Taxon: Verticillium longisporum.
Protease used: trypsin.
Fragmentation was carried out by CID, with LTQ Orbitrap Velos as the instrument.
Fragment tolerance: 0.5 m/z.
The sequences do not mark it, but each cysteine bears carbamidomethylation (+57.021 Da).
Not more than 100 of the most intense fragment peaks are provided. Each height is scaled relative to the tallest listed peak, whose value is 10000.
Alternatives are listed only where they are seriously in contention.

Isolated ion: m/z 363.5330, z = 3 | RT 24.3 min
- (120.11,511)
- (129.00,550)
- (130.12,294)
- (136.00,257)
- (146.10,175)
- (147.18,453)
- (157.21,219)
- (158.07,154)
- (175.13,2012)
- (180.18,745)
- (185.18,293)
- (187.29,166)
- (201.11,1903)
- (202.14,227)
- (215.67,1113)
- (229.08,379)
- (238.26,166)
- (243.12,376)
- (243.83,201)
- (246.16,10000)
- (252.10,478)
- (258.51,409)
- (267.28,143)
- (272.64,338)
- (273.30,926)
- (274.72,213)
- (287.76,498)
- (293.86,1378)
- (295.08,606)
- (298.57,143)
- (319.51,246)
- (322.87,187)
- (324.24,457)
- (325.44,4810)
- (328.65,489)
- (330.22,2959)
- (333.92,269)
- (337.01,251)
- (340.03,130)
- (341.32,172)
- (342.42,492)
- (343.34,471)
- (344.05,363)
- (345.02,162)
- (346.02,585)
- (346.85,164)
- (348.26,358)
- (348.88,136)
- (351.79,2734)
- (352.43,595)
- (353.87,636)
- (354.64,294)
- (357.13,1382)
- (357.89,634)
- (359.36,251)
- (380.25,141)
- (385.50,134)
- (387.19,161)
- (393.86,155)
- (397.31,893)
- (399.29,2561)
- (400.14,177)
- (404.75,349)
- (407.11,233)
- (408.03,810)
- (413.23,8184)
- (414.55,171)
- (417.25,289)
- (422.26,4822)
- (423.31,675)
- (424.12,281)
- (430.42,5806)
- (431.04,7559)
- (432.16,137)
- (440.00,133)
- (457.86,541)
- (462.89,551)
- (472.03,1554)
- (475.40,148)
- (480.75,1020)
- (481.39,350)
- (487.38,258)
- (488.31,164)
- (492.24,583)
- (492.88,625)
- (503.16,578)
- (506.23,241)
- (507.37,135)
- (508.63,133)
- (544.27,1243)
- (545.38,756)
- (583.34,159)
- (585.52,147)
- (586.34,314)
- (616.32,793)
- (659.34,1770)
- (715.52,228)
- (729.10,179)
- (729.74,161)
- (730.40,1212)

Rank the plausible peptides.
1. KNPGFDAIAR	99%

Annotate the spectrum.
120.11: immonium F
175.13: y1
215.67: y4++
243.12: b2
246.16: y2
273.30: y5++
330.22: b6++
359.36: y3
397.31: b4
413.23: b8-H2O++ or y4-NH3
422.26: b8++
430.42: y4
480.75: y9++
544.27: b5
659.34: b6
730.40: b7

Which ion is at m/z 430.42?
Ion: y4. m/z: 430.42. Corresponds to the last 4 residues (AIAR), charge 1+.

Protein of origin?
CPAF-like PDZ domain-containing protein (BN1708_005088, A0A0G4M6R3), residues 450 to 459; number of other genes with the same peptide: 3.